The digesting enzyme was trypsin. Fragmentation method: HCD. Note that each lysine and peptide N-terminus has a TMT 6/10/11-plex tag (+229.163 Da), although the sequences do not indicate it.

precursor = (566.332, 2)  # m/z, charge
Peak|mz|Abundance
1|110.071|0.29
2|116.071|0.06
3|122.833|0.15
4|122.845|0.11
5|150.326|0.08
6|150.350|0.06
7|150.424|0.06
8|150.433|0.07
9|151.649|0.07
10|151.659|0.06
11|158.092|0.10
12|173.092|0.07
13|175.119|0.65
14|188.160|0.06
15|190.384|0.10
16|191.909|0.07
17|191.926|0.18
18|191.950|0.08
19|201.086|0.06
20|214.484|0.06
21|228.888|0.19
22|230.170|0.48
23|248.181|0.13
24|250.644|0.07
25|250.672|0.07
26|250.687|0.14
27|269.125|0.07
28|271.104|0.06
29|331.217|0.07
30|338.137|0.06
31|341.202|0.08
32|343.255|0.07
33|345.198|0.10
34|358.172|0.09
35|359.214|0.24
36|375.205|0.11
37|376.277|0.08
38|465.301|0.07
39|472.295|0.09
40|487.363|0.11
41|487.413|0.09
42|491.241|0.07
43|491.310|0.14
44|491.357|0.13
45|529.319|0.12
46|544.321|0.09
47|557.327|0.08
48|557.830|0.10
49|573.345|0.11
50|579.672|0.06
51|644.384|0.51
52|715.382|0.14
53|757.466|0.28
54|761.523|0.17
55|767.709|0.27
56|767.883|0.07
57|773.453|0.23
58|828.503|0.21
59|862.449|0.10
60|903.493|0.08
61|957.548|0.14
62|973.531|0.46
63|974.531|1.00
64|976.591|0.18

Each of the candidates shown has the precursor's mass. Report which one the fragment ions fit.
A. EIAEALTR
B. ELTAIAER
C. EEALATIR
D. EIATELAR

Chosen: B (ELTAIAER). Counting the matched b and y ions gives 5 for A, 9 for B, 4 for C and 6 for D.

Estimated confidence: confident
Fragment ions:
158.092  y1-NH3
175.119  y1
230.170  whole tag
331.217  a1
358.172  y3-NH3
359.214  b1
472.295  b2
557.327  precursor-H2O²⁺
557.830  precursor-H2O²⁺ 13C
573.345  b3
644.384  b4
757.466  b5
773.453  y7
828.503  b6
957.548  b7